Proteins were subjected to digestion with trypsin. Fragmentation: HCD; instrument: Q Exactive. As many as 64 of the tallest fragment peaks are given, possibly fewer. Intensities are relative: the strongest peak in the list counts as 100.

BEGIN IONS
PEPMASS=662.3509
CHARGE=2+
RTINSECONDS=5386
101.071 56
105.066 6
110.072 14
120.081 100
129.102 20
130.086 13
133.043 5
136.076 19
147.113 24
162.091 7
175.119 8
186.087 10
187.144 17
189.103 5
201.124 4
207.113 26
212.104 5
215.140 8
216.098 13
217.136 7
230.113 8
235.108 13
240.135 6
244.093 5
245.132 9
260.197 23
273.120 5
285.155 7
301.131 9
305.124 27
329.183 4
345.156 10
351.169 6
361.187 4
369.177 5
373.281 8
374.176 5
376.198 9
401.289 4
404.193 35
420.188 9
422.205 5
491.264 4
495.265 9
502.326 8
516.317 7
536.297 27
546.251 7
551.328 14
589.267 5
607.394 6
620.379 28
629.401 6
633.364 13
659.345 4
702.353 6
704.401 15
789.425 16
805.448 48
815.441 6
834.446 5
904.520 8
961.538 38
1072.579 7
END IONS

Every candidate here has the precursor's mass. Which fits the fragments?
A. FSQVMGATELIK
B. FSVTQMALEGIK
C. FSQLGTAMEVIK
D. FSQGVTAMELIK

D, namely FSQGVTAMELIK. Matched b and y fragment ions: 6 for A, 3 for B, 4 for C and 11 for D.

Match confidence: 99%
Peak labels: 101.071 [imm Q], 120.081 [imm F], 129.102 [y1-H2O], 130.086 [y1-NH3], 147.113 [y1], 186.087 [int. QG], 201.124 [int. VT], 207.113 [a2], 216.098 [int. SQ], 235.108 [b2], 260.197 [y2], 273.120 [int. SQG], 285.155 [int. QGV], 329.183 [int. GVTA], 345.156 [b3-H2O], 373.281 [y3], 374.176 [int. MEL], 420.188 [b4], 502.326 [y4], 536.297 [y10-H2O^2], 633.364 [y5], 704.401 [y6], 805.448 [y7], 904.520 [y8], 961.538 [y9], 1072.579 [y10-NH3]